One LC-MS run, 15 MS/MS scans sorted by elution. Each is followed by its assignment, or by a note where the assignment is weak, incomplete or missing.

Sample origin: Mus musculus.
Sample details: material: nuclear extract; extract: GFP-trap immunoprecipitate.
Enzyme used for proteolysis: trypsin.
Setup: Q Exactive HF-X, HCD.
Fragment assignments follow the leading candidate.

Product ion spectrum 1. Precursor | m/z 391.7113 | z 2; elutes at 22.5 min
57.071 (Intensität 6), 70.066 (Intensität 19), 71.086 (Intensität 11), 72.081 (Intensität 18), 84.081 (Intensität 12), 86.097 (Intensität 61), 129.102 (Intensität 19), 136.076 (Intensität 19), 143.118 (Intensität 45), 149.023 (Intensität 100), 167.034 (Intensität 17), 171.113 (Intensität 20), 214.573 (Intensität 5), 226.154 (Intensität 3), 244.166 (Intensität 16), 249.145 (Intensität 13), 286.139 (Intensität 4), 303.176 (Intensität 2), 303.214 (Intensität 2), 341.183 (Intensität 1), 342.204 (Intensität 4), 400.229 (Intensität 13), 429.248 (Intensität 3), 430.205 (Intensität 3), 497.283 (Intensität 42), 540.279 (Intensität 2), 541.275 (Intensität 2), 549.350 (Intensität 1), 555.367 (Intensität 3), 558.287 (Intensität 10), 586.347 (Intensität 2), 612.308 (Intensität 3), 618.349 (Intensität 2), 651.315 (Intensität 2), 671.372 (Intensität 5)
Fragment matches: 303.18 [y3]; 400.23 [y4]; 497.28 [y5]; 249.15 [y5(2+)]; 612.31 [y6]; 171.11 [b2]; 286.14 [b3]; 143.12 [a2]; 70.07 [imm. P]; 72.08 [imm. V]
Peptide candidates:
- AVDPPGAR (0.98)
Mods: none
Formula: C33H55N11O11
Mass error: -0.3 ppm

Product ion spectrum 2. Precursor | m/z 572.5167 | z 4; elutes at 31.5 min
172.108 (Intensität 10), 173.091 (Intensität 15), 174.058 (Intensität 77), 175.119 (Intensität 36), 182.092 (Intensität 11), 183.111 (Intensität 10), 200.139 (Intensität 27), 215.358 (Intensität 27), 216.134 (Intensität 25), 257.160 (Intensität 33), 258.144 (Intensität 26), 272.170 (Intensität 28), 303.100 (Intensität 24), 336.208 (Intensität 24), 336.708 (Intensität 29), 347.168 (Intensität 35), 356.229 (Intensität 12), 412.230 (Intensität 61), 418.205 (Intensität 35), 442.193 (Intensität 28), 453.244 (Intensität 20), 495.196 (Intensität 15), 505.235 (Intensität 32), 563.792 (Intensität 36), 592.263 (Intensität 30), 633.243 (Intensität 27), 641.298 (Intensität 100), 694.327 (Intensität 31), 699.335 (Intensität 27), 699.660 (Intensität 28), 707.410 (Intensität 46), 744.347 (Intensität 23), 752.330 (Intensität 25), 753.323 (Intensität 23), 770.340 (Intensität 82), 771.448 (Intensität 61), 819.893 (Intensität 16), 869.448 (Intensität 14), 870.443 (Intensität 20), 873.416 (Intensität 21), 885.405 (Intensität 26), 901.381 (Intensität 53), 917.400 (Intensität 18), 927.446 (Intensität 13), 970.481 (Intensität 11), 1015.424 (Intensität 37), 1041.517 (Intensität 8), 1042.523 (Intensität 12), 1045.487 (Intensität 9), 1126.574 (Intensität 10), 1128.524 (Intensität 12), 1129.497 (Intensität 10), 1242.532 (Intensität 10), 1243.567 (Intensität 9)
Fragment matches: 412.23 [y3]; 641.30 [y5]; 770.34 [y6]; 901.38 [y7]; 1015.42 [y8]; 1128.52 [y9]; 1242.53 [y10]; 885.41 [y15(2+)]; 174.06 [b1]; 303.10 [b2]; 633.24 [b5]; 917.40 [b8]; 1045.49 [b9]; 257.16 [y2-H2O]; 258.14 [y2-NH3]; 752.33 [y6-H2O]; 753.32 [y6-NH3]; 442.19 [y7-H2O(2+)]; 216.13 [internal SK]; 356.23 [internal KNL]; 495.20 [internal NDHQ]
Peptide candidates:
- (ac)-MESKDQGVKNLNMENDHQK (0.99)
Mods: acetylation on the N-terminus
Formula: C92H151N29O35S2
Mass error: +0.4 ppm

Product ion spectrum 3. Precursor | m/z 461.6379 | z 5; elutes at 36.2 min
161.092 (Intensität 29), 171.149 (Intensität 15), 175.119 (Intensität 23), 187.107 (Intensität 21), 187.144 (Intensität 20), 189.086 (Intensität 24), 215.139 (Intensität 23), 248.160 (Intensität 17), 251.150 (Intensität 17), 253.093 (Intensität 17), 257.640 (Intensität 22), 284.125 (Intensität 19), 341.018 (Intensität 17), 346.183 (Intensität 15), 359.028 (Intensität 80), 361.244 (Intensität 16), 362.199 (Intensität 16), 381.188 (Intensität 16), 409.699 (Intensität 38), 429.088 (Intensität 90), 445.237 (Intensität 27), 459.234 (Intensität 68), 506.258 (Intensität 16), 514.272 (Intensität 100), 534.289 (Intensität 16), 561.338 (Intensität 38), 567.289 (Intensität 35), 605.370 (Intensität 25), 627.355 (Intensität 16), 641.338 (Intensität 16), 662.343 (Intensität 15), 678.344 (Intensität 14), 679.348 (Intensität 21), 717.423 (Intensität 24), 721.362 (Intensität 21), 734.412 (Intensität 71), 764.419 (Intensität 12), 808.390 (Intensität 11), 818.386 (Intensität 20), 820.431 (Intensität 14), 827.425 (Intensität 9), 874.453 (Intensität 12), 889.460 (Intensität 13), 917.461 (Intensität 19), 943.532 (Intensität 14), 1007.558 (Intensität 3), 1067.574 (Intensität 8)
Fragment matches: 175.12 [y1]; 346.18 [y4]; 514.27 [y6]; 257.64 [y6(2+)]; 627.36 [y7]; 764.42 [y8]; 381.19 [b7(2+)]; 818.39 [b8]; 409.70 [b8(2+)]; 917.46 [b9]; 459.23 [b9(2+)]; 889.46 [y20-NH3(2+)]; 284.13 [internal EPG]
Peptide candidates:
- SHREPGPGVPEGPSGVHIPAGGGR (0.90)
Mods: none
Formula: C98H154N34O31
Mass error: +0.5 ppm

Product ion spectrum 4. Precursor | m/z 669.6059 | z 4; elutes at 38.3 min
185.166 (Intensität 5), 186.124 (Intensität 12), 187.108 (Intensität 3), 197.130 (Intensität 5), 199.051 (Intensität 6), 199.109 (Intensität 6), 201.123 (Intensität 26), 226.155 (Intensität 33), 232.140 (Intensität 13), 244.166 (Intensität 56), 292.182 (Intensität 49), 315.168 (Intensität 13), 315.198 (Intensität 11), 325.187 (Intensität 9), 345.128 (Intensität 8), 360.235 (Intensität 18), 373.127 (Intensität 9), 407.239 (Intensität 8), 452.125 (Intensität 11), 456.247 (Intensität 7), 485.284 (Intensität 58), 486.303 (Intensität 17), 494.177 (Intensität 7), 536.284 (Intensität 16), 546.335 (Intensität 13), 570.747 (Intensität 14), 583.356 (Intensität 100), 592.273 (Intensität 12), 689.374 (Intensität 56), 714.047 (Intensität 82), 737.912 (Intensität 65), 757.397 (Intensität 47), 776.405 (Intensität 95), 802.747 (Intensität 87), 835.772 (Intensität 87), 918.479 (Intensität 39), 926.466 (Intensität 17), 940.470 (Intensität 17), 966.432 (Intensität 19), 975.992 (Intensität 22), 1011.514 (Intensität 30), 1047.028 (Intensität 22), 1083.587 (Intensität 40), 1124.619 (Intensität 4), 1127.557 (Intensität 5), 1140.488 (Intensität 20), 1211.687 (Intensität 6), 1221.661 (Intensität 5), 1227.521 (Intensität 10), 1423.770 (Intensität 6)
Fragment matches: 486.30 [y4]; 583.36 [y5]; 292.18 [y5(2+)]; 1221.66 [y13]; 737.91 [y15(2+)]; 714.05 [y21(3+)]; 802.75 [y23(3+)]; 835.77 [y24(3+)]; 407.24 [b4]; 536.28 [b5]; 918.48 [b8]; 776.41 [b14(2+)]; 940.47 [b18(2+)]; 975.99 [b19(2+)]; 1011.51 [b20(2+)]; 1047.03 [b21(2+)]; 199.11 [internal PT]
Peptide candidates:
- AVVHEPREGPEPRPEGAAAAAPTLPR (0.99)
Mods: none
Formula: C116H187N37O36
Mass error: +0.2 ppm

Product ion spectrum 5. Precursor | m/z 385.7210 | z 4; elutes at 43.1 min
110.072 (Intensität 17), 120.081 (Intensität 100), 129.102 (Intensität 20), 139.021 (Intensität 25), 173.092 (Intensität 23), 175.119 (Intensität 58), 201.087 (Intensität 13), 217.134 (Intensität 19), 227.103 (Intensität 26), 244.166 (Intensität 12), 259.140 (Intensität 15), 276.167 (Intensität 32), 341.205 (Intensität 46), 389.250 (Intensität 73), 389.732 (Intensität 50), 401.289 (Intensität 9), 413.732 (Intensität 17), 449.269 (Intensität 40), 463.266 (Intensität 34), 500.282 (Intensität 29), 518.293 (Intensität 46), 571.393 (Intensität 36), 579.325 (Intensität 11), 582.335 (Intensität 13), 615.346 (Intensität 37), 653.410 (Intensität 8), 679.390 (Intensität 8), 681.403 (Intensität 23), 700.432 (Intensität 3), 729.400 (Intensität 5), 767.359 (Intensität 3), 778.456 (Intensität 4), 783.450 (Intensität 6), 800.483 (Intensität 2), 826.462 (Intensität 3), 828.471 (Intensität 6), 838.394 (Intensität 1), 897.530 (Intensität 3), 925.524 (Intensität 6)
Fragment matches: 175.12 [y1]; 276.17 [y2]; 389.25 [y3]; 518.29 [y4]; 615.35 [y5]; 582.34 [b5]; 681.40 [b6]; 341.21 [b6(2+)]; 778.46 [b7]; 389.73 [b7(2+)]; 925.52 [b8]; 463.27 [b8(2+)]; 259.14 [y2-NH3]; 500.28 [y4-H2O]; 653.41 [a6]; 897.53 [a8]; 227.10 [internal PE]; 120.08 [imm. F]
Peptide candidates:
- AKRPEVPFPEITR (0.99)
Mods: none
Formula: C70H114N20O19
Mass error: -1.3 ppm

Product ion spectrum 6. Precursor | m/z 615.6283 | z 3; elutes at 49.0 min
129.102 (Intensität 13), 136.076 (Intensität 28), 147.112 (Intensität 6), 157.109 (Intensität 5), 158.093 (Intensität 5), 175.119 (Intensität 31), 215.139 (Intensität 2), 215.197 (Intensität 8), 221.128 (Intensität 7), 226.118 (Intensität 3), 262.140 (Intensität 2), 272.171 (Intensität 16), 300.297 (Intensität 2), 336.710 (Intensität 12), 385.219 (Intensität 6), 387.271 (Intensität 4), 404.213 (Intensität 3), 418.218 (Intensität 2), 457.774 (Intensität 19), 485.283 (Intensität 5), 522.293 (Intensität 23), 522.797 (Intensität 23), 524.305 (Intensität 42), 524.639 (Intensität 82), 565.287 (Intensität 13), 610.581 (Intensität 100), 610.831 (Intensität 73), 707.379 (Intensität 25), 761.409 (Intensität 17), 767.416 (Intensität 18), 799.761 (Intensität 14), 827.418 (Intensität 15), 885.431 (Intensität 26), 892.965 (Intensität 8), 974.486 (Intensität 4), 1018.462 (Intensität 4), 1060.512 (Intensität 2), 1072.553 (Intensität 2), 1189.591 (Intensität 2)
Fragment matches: 147.11 [y1]; 262.14 [y2]; 404.21 [y4]; 1018.46 [y9]; 418.22 [b4]; 565.29 [b5]; 827.42 [b7]; 974.49 [b8]; 129.10 [y1-H2O]; 136.08 [imm. Y]
Peptide candidates:
- RGFGFVYFQSHDAADK (0.90)
Mods: none
Formula: C85H117N23O24
Mass error: -0.6 ppm

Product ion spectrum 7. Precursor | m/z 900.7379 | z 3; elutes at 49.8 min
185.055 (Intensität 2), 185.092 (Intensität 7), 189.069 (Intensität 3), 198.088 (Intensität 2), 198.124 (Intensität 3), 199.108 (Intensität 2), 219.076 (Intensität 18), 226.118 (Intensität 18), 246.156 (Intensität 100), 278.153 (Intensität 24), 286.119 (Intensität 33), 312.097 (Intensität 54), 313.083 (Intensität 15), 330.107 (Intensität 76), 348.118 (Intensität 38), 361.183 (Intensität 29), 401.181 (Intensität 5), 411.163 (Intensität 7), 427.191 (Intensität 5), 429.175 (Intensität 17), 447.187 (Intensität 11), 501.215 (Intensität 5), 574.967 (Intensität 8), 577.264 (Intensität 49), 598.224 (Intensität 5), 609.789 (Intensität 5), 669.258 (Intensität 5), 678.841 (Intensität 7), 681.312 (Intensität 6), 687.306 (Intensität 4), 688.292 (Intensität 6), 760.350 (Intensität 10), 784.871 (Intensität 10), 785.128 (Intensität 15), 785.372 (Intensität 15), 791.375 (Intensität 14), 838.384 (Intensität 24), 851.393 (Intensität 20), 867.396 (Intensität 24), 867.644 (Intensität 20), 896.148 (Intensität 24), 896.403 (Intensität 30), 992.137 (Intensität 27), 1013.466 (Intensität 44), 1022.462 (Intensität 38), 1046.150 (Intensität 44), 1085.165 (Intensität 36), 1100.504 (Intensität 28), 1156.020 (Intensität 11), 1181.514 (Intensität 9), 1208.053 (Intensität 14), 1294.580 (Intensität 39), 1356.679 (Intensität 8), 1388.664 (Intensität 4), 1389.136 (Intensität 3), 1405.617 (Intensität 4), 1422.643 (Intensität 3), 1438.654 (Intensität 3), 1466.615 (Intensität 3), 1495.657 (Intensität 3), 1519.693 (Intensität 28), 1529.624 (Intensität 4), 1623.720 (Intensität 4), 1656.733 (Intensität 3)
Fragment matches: 278.15 [y2]; 577.26 [y5]; 1294.58 [y11]; 1422.64 [y12]; 1519.69 [y13]; 760.35 [y13(2+)]; 1656.73 [y14]; 1100.50 [y19(2+)]; 1208.05 [y21(2+)]; 189.07 [b2]; 286.12 [b3]; 501.22 [b5]; 1181.51 [b11]; 851.39 [b16(2+)]; 687.31 [y6-H2O]; 688.29 [y6-NH3]; 1405.62 [y12-NH3]; 1156.02 [y20-NH3(2+)]; 598.22 [b6-NH3]; 669.26 [b7-NH3]; 401.18 [internal SQNA]; 427.19 [internal PSQN]
Peptide candidates:
- MGPSQNAMVQHPQPTPMYQPSDMK (0.90)
Mods: none
Formula: C114H178N32O36S4
Mass error: -1.7 ppm

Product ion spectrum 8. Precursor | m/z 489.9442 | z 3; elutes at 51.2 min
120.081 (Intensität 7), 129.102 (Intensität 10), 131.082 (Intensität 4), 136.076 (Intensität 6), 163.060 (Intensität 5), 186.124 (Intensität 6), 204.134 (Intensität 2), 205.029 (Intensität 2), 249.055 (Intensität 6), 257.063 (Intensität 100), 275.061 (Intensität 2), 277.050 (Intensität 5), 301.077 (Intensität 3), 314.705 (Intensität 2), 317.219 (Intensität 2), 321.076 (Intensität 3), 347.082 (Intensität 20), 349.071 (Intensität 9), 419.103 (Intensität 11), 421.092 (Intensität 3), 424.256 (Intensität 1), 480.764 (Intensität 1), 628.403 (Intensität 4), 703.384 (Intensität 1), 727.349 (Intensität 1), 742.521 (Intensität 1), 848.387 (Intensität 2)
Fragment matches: 204.13 [y2]; 317.22 [y3]; 628.40 [y6]; 314.71 [y6(2+)]; 129.10 [y1-H2O]; 186.12 [y2-H2O]; 131.08 [a2]
Peptide candidates:
- SAPVINNGSPTILGK (0.60)

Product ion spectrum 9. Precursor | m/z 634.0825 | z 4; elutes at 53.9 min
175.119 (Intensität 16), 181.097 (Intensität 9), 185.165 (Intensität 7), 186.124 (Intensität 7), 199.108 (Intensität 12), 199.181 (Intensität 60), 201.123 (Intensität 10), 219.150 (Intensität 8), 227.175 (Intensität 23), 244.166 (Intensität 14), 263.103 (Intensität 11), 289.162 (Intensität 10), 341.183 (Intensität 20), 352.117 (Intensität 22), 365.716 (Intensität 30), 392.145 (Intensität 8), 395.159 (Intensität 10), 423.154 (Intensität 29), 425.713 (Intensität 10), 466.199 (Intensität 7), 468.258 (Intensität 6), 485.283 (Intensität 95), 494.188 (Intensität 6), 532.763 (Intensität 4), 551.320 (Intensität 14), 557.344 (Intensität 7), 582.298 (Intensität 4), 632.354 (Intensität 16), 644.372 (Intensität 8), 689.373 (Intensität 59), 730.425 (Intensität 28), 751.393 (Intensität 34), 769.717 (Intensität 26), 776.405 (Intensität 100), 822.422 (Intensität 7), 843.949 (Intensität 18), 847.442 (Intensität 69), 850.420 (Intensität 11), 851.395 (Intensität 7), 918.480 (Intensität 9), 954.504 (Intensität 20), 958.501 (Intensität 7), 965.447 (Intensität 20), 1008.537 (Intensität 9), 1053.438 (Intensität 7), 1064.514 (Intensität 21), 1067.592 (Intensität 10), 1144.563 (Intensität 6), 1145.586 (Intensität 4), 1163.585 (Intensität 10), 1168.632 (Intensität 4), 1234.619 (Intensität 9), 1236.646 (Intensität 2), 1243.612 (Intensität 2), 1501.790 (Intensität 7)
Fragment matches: 850.42 [y8]; 425.71 [y8(2+)]; 965.45 [y9]; 1064.51 [y10]; 532.76 [y10(2+)]; 1163.59 [y11]; 582.30 [y11(2+)]; 1234.62 [y12]; 1501.79 [y15]; 751.39 [y15(2+)]; 843.95 [y17(2+)]; 958.50 [y19(2+)]; 769.72 [y22(3+)]; 227.18 [b2]; 199.18 [a2]; 392.15 [internal FDE]
Peptide candidates:
- LLFDETQGKPAVAVVDNGRGMTSK (0.90)
Mods: none
Formula: C109H181N31O36S
Mass error: +0.1 ppm

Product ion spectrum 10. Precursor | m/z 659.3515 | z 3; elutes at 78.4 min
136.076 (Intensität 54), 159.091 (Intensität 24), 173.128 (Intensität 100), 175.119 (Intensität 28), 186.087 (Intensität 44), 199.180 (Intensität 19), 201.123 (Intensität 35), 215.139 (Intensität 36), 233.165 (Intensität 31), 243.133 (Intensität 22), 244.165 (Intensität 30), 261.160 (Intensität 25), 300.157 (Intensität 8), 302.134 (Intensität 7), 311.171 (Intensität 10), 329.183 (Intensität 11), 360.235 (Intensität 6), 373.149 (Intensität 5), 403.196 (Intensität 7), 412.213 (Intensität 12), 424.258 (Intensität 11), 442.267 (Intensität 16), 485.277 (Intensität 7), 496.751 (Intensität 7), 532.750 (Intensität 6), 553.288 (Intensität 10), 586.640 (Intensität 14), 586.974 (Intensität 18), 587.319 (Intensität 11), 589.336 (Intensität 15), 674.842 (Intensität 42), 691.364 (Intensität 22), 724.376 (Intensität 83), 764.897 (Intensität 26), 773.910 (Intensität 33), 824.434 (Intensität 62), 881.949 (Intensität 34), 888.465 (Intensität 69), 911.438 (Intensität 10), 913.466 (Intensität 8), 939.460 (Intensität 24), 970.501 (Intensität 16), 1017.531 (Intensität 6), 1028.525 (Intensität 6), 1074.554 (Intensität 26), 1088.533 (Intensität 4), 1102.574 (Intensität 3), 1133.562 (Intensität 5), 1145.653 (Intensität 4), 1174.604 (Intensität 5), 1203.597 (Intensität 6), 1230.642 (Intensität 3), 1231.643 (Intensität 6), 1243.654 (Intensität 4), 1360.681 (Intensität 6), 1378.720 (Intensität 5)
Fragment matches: 175.12 [y1]; 674.84 [y11(2+)]; 724.38 [y12(2+)]; 773.91 [y13(2+)]; 824.43 [y14(2+)]; 888.47 [y15(2+)]; 201.12 [b2]; 329.18 [b3]; 1028.53 [y8-NH3]; 311.17 [b3-H2O]; 173.13 [a2]; 233.17 [internal LF-CO]; 261.16 [internal LF]; 442.27 [internal IQTV]
Peptide candidates:
- SIQTVVSCLFNPENRLR (0.90)
Mods: none
Formula: C85H142N26O26S
Mass error: +0.9 ppm

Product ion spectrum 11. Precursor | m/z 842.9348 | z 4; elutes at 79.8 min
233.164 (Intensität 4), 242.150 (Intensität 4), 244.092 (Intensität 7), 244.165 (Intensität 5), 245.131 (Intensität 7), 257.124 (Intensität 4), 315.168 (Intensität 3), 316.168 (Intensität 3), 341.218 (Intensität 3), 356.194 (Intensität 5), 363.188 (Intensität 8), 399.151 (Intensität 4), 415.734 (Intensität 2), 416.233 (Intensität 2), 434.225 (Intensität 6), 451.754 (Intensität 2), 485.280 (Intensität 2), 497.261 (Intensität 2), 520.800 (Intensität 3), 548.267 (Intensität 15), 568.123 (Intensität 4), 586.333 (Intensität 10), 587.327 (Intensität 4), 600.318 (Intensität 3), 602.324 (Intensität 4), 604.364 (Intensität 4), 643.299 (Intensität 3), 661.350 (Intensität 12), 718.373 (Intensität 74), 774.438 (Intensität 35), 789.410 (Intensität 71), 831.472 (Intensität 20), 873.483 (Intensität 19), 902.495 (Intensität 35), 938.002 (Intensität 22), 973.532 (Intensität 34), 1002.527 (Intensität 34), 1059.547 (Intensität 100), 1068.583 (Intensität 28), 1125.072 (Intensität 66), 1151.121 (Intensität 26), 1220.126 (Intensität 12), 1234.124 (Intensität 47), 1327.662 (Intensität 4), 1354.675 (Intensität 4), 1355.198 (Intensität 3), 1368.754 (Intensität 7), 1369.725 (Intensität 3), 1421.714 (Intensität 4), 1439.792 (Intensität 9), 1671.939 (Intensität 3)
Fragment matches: 363.19 [y3]; 434.23 [y4]; 548.27 [y5]; 661.35 [y6]; 718.37 [y7]; 789.41 [y8]; 902.50 [y9]; 451.75 [y9(2+)]; 973.53 [y10]; 873.48 [b15(2+)]; 938.00 [b16(2+)]; 1002.53 [b17(2+)]; 1059.55 [b18(2+)]; 1125.07 [b19(2+)]; 1234.12 [b21(2+)]; 242.15 [internal IQ]; 244.09 [internal EN]; 356.19 [internal AGIN]; 485.28 [internal RIQS]
Peptide candidates:
- LLASLYRDRIQSSLEEENMFAIAGINASEK (0.90)
Mods: none
Formula: C146H238N40O49S
Mass error: +0.6 ppm

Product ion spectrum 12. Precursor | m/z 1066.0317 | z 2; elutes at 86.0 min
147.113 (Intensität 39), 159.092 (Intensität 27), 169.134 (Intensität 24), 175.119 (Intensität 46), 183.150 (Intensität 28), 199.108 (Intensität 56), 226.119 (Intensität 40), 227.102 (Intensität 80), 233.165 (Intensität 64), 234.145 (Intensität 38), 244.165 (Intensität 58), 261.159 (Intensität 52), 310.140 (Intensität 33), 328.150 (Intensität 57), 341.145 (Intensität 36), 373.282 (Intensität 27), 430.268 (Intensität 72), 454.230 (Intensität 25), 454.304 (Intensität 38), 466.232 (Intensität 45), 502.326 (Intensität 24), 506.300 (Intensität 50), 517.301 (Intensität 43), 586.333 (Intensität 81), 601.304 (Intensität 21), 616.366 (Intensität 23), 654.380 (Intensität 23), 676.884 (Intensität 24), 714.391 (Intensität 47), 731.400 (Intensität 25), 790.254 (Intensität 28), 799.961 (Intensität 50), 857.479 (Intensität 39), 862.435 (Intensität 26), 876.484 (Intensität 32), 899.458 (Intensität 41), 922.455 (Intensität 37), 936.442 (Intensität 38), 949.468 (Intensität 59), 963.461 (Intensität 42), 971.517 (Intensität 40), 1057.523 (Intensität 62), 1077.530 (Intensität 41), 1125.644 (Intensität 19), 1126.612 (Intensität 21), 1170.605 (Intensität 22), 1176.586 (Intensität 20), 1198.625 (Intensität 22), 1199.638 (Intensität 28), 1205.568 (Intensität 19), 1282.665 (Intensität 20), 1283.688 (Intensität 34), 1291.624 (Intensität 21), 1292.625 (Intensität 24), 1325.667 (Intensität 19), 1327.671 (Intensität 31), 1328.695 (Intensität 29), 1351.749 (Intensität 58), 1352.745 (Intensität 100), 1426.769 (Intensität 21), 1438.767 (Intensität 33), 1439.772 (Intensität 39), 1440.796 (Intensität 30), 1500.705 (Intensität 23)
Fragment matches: 147.11 [y1]; 373.28 [y3]; 502.33 [y4]; 799.96 [y13(2+)]; 857.48 [y14(2+)]; 790.25 [b6]; 1500.71 [b12]; 936.44 [b15(2+)]; 1057.52 [prec-NH3(2+)]
Peptide candidates:
- (ac)-MEDDQELERKAIEELLK (0.90)
Mods: acetylation on the N-terminus
Formula: C90H151N23O34S
Mass error: -1.2 ppm
Probable co-eluting peptide: KYTLPPGVDPTLVSSSLSPEGTLTVEAPLPK [z=3] - 244.17 [y2]; 454.30 [y4]; 506.30 [b4]; 654.38 [y6]; 971.52 [b9]; 1351.75 [y13]

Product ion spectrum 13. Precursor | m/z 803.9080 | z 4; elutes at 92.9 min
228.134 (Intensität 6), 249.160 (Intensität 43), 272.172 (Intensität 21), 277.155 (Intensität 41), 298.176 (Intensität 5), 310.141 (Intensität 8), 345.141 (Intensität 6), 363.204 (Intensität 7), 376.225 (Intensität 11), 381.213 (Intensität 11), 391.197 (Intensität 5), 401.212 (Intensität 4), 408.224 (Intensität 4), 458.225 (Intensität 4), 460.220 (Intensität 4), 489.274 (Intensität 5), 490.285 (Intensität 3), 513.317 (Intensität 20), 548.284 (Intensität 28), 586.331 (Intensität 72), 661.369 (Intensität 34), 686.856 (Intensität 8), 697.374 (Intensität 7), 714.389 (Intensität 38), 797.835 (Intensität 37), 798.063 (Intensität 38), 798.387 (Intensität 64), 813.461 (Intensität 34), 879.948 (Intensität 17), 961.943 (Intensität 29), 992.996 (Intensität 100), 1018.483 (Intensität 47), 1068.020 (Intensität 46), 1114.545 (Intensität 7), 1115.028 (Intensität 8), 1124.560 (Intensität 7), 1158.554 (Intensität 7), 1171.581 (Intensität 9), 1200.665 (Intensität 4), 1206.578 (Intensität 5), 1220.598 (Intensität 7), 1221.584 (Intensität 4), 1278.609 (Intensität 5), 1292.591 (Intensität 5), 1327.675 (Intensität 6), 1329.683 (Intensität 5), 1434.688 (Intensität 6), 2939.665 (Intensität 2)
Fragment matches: 272.17 [y2]; 401.21 [y3]; 548.28 [y4]; 661.37 [y5]; 1114.55 [y19(2+)]; 1327.68 [y23(2+)]; 345.14 [b4]; 458.23 [b5]
Peptide candidates:
- GSAEITTLVLAENSPGRDSTEYFIIFEPR (0.90)
Mods: none
Formula: C143H222N36O48
Mass error: -0.3 ppm

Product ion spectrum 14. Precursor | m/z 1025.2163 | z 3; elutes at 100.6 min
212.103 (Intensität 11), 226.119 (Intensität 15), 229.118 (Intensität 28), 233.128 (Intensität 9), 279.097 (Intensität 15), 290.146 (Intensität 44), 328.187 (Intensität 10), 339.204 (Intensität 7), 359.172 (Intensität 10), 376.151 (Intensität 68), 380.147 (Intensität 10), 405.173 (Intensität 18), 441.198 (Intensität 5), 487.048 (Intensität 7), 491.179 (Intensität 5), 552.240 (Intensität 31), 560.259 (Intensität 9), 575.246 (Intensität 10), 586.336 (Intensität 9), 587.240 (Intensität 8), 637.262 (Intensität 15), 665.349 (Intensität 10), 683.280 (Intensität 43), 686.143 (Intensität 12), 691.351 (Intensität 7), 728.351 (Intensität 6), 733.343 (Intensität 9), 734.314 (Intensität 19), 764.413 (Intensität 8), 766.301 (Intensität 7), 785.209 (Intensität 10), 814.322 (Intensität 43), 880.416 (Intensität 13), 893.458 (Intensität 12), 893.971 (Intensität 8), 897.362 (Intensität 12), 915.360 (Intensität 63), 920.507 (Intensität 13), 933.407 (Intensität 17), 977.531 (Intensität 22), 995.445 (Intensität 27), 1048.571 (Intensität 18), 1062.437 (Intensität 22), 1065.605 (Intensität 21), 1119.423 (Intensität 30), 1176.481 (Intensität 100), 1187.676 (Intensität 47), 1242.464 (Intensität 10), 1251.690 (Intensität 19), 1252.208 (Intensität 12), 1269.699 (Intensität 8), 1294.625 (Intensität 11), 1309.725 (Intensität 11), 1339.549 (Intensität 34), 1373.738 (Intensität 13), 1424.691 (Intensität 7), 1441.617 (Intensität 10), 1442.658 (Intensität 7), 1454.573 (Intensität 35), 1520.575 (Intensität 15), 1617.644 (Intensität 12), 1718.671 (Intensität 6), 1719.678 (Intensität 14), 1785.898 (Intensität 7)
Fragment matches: 1065.61 [y19(2+)]; 1187.68 [y21(2+)]; 1251.69 [y22(2+)]; 1373.74 [y24(2+)]; 229.12 [b2]; 328.19 [b3]; 683.28 [b6-NH3]
Peptide candidates:
- DLVEDQPFPGLLRTENLGLEELAHVLR (0.60)

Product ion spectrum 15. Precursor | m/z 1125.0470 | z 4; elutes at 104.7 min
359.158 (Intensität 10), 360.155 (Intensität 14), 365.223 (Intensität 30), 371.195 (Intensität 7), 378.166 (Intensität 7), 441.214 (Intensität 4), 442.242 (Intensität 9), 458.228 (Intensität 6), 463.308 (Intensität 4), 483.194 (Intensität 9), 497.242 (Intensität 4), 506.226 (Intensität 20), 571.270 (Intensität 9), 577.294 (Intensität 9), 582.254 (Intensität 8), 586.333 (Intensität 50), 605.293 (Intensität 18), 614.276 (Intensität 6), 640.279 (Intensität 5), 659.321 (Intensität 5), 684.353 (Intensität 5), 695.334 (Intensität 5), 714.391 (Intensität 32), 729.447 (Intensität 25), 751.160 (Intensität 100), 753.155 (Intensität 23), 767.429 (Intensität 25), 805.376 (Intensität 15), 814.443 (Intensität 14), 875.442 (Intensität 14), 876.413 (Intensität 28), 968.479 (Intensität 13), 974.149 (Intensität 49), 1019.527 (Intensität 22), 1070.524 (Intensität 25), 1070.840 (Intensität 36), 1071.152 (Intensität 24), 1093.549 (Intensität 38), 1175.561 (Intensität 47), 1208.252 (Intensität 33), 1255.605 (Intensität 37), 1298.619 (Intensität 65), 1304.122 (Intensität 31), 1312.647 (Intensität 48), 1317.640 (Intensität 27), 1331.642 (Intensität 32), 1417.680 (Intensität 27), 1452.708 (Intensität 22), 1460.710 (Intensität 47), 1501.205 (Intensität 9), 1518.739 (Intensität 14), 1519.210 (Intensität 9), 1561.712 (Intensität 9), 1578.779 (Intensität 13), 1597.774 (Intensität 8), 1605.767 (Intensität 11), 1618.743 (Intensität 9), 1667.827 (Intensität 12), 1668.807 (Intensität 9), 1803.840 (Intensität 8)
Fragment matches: 729.45 [y6]; 365.22 [y6(2+)]; 767.43 [y13(2+)]; 1312.65 [y22(2+)]; 875.44 [y22(3+)]; 1460.71 [y25(2+)]; 974.15 [y25(3+)]; 1070.52 [y28(3+)]; 378.17 [b3]; 506.23 [b4]; 605.29 [b5]; 805.38 [b7]; 876.41 [b8]; 1175.56 [b11]; 1255.61 [y21-NH3(2+)]; 1304.12 [y22-NH3(2+)]; 360.16 [b3-H2O]; 359.16 [internal TEQ]; 371.20 [internal VEAA]; 442.24 [internal DGIR]; 458.23 [internal TEQV]; 640.28 [internal PAQPMD]
Peptide candidates:
- FTEQVEAAVEALSSDPAQPMDENEFIDASRLVYDGIRDIR (0.90)
Mods: none
Formula: C194H302N52O69S
Mass error: +3.3 ppm